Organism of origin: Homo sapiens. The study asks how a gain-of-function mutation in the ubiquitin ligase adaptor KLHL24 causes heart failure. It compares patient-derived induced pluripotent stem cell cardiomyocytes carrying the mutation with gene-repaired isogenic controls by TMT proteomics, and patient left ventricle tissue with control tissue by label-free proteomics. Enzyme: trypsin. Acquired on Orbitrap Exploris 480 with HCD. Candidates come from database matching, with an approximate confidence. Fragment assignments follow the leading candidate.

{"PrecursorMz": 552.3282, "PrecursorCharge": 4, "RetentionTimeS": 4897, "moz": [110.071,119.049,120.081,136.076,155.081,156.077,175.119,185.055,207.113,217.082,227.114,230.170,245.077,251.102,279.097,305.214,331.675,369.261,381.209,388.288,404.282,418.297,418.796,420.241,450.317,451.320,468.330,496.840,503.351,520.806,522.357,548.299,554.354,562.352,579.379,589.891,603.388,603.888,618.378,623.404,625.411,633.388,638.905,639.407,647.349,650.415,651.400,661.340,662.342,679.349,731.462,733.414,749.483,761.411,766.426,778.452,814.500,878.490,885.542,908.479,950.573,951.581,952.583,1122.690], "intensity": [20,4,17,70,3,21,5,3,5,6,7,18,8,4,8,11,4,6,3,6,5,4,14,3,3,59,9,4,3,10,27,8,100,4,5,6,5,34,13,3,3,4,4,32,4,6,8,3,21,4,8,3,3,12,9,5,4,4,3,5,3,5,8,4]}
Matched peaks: 451.320 -> y1 +K[+304.2071], 522.357 -> y2 +A, 651.400 -> y3 +E, 766.426 -> y4 +D, 369.261 -> b1++ +[+304.2071]-K[+304.2071], 418.796 -> b2++ +V, 468.330 -> b3++ +V, 496.840 -> b4++ +G, 554.354 -> b5++ +D, 603.888 -> b6++ +V, 639.407 -> b7++ +A, 778.452 -> b9++ +YD, 878.490 -> b11++ +EA, 633.388 -> y3-H2O, 217.082 -> internal-DE-CO, 245.077 -> internal-DE, 251.102 -> internal-YD-CO, 279.097 -> internal-YD, 136.076 -> imm(Y), 305.214 -> tag ion
Assignment: [+304.2071]-K[+304.2071]VVGDVAYDEAK[+304.2071]
Confidence: 99%
Could also be: none in contention
Modifications: a TMTpro tag on the N-terminus, a TMTpro tag on K1 and a TMTpro tag on K12 | Chemical formula: C81[13C]21H167N17[15N]6O29 | Precursor mass error: +0.5 ppm | Matched intensity: 59% | Cleavages seen: 11 of 11 | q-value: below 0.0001 | Protein match: C-1-tetrahydrofolate synthase, cytoplasmic (MTHFD1, P11586) | Organism: Homo sapiens | Observed mass: 2205.284 Da
Probably mixed in: [+304.2071]-DQNVFVAQK[+304.2071] [z=3] - 548.299 -> b2, 579.379 -> y2, 650.415 -> y3, 662.342 -> b3, 749.483 -> y4, 761.411 -> b4, 908.479 -> b5